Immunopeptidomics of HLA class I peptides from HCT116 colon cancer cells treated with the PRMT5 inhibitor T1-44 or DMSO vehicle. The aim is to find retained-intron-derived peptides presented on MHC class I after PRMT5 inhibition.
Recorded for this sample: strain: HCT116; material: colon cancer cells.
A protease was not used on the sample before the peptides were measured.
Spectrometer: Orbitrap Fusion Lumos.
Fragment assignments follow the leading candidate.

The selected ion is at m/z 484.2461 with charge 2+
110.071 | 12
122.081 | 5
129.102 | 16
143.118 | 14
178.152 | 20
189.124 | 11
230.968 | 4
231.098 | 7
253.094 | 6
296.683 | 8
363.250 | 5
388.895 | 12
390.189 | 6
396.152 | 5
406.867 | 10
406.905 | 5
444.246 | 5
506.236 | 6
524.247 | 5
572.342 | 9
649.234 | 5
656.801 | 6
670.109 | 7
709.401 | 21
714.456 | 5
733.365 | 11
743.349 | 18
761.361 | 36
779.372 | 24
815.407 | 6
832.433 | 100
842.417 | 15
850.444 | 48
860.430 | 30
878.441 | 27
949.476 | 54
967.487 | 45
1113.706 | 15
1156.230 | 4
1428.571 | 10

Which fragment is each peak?
y2 +VA = 189.124, y5 +PSA = 444.246, y6 +K = 572.342, y7 +H = 709.401, b3 +EEH = 396.152, b4 +K = 524.247, b7 +PSA = 779.372, b7++ = 390.189, b8 +V = 878.441, b4-H2O = 506.236, b7-H2O = 761.361, b8-H2O = 860.430, a2 = 231.098, a8 = 850.444, parent = 967.487, H immonium = 110.071

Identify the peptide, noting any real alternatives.
EEHKPSAVA
Conf.: 0.99

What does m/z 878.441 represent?
The identity of the m/z 878.441 peak is b8: the first 8 residues (EEHKPSAV), charge 1+.

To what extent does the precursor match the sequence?
The theoretical m/z is 484.2458, which gives an error of +0.6 ppm.

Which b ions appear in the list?
b3, b4, b7 and b8.